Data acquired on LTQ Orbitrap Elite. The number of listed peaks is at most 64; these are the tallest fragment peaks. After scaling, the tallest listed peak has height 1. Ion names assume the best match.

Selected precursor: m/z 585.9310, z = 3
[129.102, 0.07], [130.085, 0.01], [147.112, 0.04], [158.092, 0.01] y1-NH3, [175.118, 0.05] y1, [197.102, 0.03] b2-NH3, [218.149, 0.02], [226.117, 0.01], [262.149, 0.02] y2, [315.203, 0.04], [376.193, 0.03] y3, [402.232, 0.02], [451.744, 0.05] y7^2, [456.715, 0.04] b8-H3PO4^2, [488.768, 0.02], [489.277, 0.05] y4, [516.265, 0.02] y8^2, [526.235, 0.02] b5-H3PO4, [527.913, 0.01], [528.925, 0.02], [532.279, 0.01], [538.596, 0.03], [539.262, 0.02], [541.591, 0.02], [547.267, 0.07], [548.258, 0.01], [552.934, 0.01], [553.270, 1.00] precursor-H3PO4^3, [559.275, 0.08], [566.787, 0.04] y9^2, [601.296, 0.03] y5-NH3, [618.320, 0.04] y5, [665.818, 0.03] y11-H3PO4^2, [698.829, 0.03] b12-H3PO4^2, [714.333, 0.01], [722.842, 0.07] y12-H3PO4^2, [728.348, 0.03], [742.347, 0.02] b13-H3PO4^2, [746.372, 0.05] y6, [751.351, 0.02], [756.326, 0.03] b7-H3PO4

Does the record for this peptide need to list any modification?
Yes: phosphorylation on S5.

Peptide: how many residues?
14 amino acid residues.

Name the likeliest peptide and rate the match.
GRNES(+79.97)TERQELNSR
Confidence in the match: probable
Not ruled out: none close

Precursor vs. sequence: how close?
Calculated m/z 585.9305 implies an error of +0.8 ppm.